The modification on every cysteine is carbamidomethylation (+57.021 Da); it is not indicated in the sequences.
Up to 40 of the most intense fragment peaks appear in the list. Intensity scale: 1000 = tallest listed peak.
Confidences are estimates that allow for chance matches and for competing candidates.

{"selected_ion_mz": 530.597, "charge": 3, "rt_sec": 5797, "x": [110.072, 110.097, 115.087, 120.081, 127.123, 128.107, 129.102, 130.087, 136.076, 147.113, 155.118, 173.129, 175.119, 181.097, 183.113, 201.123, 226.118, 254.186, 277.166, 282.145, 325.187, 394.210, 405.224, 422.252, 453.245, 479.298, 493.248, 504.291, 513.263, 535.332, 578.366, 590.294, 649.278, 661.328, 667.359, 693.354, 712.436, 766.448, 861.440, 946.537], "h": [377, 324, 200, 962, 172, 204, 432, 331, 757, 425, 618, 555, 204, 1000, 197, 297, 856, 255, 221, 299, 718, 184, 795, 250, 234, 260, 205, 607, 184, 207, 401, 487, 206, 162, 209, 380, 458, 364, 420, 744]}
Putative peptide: [+26.0157]-LHQVYFDAPSCVK
ID confidence: 0.90
Also possible: none found
Calculated mass: 1588.7708 Da
Cleavages seen: 8 of 12
Source protein: Synaptophysin (Syp, Q62277)
Taxon: Mus musculus
Residues the ladder does not order: L1-H2, F6-D7, S10-V12
Annotation: immonium H (110.072), immonium F (120.081), y(1)-18 (129.102), y(1)-17 (130.087), immonium Y (136.076), y(1) (147.113), b(2) (277.166), b(3) (405.224), y(4) (493.248), b(4) (504.291), y(5) (590.294), y(6) (661.328), b(5) (667.359)

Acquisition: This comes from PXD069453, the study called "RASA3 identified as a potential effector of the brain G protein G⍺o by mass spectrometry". The sample material stems from Mus musculus. The sample: material: whole brain lysate immunoprecipitate; treatment: anti-Gαo IP, GTPγS; dose: 100 µM nucleotide; extract: gel plug in-gel tryptic digest. Protease used: trypsin. Spectra from Q Exactive Plus.